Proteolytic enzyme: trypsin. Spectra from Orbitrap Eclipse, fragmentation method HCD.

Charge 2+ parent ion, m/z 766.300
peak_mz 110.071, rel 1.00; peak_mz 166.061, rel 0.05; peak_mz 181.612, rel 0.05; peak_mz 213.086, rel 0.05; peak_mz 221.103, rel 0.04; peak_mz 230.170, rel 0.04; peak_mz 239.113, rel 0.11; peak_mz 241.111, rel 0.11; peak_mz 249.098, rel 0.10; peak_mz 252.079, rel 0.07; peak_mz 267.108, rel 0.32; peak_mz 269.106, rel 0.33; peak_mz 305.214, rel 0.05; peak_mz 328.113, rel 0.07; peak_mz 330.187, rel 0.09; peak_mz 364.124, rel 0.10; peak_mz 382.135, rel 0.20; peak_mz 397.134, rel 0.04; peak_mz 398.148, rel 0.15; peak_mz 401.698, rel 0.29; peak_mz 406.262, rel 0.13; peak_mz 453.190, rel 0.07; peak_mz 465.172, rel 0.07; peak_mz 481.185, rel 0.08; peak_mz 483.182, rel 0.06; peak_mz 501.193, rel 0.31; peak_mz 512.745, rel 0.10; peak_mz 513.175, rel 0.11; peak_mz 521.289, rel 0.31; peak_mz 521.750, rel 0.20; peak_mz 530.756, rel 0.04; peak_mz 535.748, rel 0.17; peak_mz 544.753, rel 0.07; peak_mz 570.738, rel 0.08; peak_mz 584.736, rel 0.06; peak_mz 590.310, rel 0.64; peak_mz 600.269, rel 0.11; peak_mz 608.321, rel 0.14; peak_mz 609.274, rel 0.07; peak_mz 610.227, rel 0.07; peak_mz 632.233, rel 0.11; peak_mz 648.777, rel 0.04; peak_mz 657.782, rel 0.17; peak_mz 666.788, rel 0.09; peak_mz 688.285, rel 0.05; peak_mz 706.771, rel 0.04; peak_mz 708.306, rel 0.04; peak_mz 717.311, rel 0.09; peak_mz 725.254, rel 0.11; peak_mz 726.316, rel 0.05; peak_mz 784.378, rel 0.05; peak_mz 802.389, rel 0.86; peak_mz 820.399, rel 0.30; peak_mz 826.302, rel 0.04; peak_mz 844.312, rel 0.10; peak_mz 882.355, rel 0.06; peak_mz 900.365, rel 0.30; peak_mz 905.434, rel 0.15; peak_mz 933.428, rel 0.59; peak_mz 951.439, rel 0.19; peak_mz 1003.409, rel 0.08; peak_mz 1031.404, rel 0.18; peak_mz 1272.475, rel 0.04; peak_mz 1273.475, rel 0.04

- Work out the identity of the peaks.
  501.193 → y4
632.233 → y5 +M
844.312 → y7 +PD
406.262 → b1 +[+304.2071]-T
521.289 → b2 +D
688.285 → b3 +S[+79.9663]
900.365 → b5 +PD
1031.404 → b6 +M
584.736 → b7++ +H
706.771 → b9++ +ED
483.182 → y4-H2O
826.302 → y7-H2O
590.310 → b3-H3PO4
802.389 → b5-H3PO4
882.355 → b5-H2O
933.428 → b6-H3PO4
535.748 → b7-H3PO4++
600.269 → b8-H3PO4++
657.782 → b9-H3PO4++
1003.409 → a6
717.311 → parent-H3PO4++
213.086 → int(PD)
239.113 → int(HE-CO)
241.111 → int(MH-CO)
249.098 → int(HE-H2O)
267.108 → int(HE)
269.106 → int(MH)
364.124 → int(HED-H2O)
382.135 → int(HED)
398.148 → int(MHE)
481.185 → int(PDMH)
513.175 → int(DMHE)
610.227 → int(PDMHE)
725.254 → int(PDMHED)
110.071 → immonium H
305.214 → tag ion

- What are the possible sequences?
  [+304.2071]-TDS[+79.9663]PDMHEDT 99%